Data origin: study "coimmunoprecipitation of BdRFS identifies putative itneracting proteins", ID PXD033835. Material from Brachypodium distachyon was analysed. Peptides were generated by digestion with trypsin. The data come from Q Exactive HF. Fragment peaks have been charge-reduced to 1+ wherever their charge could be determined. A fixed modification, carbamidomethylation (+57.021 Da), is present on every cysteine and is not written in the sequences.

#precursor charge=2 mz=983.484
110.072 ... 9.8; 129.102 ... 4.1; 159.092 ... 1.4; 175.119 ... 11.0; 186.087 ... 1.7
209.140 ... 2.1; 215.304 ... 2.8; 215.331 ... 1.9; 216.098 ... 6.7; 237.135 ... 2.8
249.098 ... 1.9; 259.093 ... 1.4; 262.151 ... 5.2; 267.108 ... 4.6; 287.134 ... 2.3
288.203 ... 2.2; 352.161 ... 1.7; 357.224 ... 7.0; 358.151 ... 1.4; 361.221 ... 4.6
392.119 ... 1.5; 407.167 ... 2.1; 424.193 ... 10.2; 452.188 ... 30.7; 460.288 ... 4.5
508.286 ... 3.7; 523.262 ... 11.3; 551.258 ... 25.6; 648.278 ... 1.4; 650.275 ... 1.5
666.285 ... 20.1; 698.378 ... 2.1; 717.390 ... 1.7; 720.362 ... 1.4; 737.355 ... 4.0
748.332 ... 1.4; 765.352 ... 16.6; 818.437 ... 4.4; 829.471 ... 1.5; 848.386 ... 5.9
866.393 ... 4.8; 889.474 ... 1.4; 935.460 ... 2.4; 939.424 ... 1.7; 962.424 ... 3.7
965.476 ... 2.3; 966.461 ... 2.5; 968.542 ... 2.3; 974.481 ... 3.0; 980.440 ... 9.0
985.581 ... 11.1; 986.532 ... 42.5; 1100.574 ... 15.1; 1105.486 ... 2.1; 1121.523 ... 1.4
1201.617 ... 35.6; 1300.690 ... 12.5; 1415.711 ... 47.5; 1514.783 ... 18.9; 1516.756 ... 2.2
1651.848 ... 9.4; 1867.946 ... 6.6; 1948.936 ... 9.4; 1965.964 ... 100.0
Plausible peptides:
1. ANEHVDVTNPATQEVVSR [99%]
Modified residues: none; Molecular formula: C81H132N26O31; Monoisotopic mass: 1964.9552 Da; Matched intensity: 85%; Cleavages seen: 15 of 17; Organism: Brachypodium distachyon
Annotation: 110.072 (immonium H); 175.119 (y1); 186.087 (b2); 209.140 (HV-CO internal); 216.098 (TN internal); 237.135 (HV internal); 249.098 (EH-H2O internal); 262.151 (y2); 267.108 (EH internal); 287.134 (a3); 352.161 (HVD internal); 361.221 (y3); 424.193 (a4); 452.188 (b4); 460.288 (y4); 523.262 (a5); 551.258 (b5); 648.278 (b6-H2O); 666.285 (b6); 717.390 (y6); 737.355 (a7); 748.332 (b7-NH3); 765.352 (b7); 818.437 (y7); 848.386 (b8-H2O); 866.393 (b8); 889.474 (y8); 974.481 (precursor-H2O²⁺); 980.440 (b9); 986.532 (y9); 1100.574 (y10); 1201.617 (y11); 1300.690 (y12); 1415.711 (y13); 1514.783 (y14); 1651.848 (y15); 1965.964 (precursor)